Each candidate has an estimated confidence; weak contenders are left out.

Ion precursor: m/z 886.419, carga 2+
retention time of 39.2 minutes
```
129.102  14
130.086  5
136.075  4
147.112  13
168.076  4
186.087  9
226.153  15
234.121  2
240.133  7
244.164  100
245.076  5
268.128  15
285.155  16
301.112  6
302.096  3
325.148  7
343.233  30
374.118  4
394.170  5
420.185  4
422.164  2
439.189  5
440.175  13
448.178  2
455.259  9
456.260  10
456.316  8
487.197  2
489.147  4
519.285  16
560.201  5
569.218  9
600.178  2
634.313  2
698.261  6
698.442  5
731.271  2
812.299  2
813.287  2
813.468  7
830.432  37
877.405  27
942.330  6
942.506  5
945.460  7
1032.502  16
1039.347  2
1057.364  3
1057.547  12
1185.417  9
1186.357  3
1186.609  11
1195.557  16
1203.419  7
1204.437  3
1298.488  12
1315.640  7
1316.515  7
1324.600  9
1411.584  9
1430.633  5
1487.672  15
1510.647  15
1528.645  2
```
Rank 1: QGVGDEEDEDEIIVPK (prob. 0.90)
Share of listed intensity explained: 70%; Bond coverage: 13 of 15; Protein: CD2 antigen cytoplasmic tail-binding protein 2 (CD2BP2, O95400); Order not fixed by the main ion series: Q1-G2
Assigned peaks:
147.112 → y1
244.164 → y2
343.233 → y3
456.316 → y4
698.442 → y6
813.468 → y7
942.506 → y8
1057.547 → y9
1315.640 → y11
1430.633 → y12
1487.672 → y13
186.087 → b2
285.155 → b3
1203.419 → b11
1316.515 → b12
1528.645 → b14
129.102 → y1-H2O
130.086 → y1-NH3
226.153 → y2-H2O
168.076 → b2-H2O
268.128 → b3-NH3
325.148 → b4-NH3
439.189 → b5-H2O
440.175 → b5-NH3
569.218 → b6-NH3
698.261 → b7-NH3
812.299 → b8-H2O
813.287 → b8-NH3
942.330 → b9-NH3
1057.364 → b10-NH3
1185.417 → b11-H2O
1298.488 → b12-H2O
1411.584 → b13-H2O
1510.647 → b14-H2O
877.405 → p-H2O^2
245.076 → DE internal
302.096 → GDE internal
374.118 → DEE internal
489.147 → DEED internal

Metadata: Species: Homo sapiens. Precursors were fragmented using HCD.